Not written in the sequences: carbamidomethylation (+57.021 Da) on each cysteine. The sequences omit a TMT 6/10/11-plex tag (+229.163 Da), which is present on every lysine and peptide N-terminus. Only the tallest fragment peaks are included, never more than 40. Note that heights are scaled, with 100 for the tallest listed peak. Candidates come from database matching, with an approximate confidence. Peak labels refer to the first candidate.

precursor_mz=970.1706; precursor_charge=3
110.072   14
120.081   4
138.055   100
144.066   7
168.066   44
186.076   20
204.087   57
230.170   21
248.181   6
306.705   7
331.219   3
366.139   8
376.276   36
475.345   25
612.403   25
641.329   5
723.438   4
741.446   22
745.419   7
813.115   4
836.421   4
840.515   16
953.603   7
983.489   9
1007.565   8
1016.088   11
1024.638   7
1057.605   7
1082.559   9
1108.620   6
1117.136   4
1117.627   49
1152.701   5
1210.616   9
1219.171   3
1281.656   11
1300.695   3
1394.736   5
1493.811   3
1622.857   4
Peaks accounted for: 110.072 immonium H; 120.081 immonium F; 138.055 HexNAc fragment oxonium; 144.066 HexNAc fragment oxonium; 168.066 HexNAc-2H2O oxonium; 186.076 HexNAc-H2O oxonium; 204.087 HexNAc oxonium; 230.170 whole tag; 306.705 y(3)²⁺; 331.219 b(1); 366.139 HexHexNAc oxonium; 376.276 y(1); 475.345 y(2); 612.403 y(3); 723.438 y(4)-H2O; 741.446 y(4); 745.419 Y1³⁺; 813.115 Y2³⁺; 840.515 y(5); 953.603 y(6); 1016.088 Y0²⁺; 1024.638 y(7); 1117.627 Y1²⁺; 1152.701 y(8); 1219.171 Y2²⁺
Proposed peptide: TN(+876.32)STFVQALVEHVK as its M+1 isotope
Probability correct: 0.90
PTMs: an N-glycan of composition HexNAc2Hex2Fuc1 on N2 | Backbone bonds with an ion: 9 of 13 | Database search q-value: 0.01 | Species: Homo sapiens

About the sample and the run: The sample was prepared from Homo sapiens. Sample conditions: run type: fraction series; material: synovial tissue; mixed groups: rheumatoid arthritis pools and osteoarthritis pools; extract: high pH reversed-phase peptide fraction. The protease used was trypsin. Spectra from Q Exactive, fragmentation method HCD.